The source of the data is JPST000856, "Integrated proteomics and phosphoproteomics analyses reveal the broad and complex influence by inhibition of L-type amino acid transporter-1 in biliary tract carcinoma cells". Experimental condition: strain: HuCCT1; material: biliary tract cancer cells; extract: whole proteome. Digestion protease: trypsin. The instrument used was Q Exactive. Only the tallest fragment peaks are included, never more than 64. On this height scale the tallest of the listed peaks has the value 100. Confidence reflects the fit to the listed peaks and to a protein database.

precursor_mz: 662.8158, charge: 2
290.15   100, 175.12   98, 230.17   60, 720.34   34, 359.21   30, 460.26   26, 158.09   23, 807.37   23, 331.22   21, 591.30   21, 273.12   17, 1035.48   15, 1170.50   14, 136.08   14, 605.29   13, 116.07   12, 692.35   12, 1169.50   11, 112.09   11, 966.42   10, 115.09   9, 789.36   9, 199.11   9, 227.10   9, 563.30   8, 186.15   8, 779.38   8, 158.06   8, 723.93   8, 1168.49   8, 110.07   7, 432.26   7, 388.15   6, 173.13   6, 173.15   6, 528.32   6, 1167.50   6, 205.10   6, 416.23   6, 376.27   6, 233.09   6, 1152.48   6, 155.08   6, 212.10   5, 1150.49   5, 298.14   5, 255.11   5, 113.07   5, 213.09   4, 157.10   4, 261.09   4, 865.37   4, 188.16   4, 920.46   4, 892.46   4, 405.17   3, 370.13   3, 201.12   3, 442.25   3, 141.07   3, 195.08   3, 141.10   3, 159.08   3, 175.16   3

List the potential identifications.
[+229.1629]-ETMQ[+0.9840]SLN[+0.9840]DR
Conf.: 0.99
Other possibilities: n/a

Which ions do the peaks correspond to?
mz,ion
112.09,immonium R-NH3
158.09,y1-NH3
173.13,int(SL-CO)
175.12,y1
201.12,int(SL)
205.10,int(TM-CO)
230.17,whole tag
233.09,int(TM)
261.09,int(MQ[+0.9840])
273.12,y2-NH3
290.15,y2
331.22,a1
359.21,b1
388.15,y3-NH3
405.17,y3
432.26,a2
442.25,b2-H2O
460.26,b2
563.30,a3
591.30,b3
605.29,y5
692.35,a4
720.34,b4
779.38,a5
789.36,b5-H2O
807.37,b5
865.37,y7
892.46,a6
920.46,b6
966.42,y8
1035.48,b7

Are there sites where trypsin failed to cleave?
No site was missed.

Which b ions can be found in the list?
b1, b2, b3, b4, b5, b6 and b7.

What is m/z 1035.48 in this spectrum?
The annotation at m/z 1035.48 is b7, which stands for the first 7 residues (ETMQSLN), charge 1+.